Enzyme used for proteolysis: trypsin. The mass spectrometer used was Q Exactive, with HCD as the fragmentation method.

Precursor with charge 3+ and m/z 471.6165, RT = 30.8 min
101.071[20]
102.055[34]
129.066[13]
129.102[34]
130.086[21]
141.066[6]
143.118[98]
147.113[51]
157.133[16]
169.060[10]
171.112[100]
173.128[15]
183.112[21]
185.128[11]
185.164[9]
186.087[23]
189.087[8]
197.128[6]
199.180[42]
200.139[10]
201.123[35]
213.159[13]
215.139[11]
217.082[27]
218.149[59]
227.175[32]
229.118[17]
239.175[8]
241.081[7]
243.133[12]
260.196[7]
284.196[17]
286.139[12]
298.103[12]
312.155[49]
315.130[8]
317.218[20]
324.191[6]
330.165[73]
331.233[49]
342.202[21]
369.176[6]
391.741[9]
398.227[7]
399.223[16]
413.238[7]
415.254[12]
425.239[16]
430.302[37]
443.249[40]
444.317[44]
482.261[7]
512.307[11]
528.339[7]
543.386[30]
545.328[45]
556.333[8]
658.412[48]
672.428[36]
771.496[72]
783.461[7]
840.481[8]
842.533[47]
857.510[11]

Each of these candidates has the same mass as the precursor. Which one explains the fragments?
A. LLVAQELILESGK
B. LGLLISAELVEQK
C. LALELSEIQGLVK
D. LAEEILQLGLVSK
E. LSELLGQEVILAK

Select E (LSELLGQEVILAK).

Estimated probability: 0.99
Labelled peaks: Imm-Q 101.07, Imm-E 102.06, y1-H2O 129.10, y1-NH3 130.09, y1 147.11, a2 173.13, b2-H2O 183.11, y2-H2O 200.14, b2 201.12, y2 218.15, int. LLG 284.20, b3-H2O 312.16, int. GQE 315.13, int. EVI-H2O 324.19, b3 330.17, y3 331.23, int. EVI 342.20, y7-H2O++ 391.74, int. ELLG 413.24, a4 415.25, b4-H2O 425.24, b4 443.25, y4 444.32, a5 528.34, y5 543.39, b5 556.33, y6 672.43, y7-NH3 783.46, y8-NH3 840.48, y8 857.51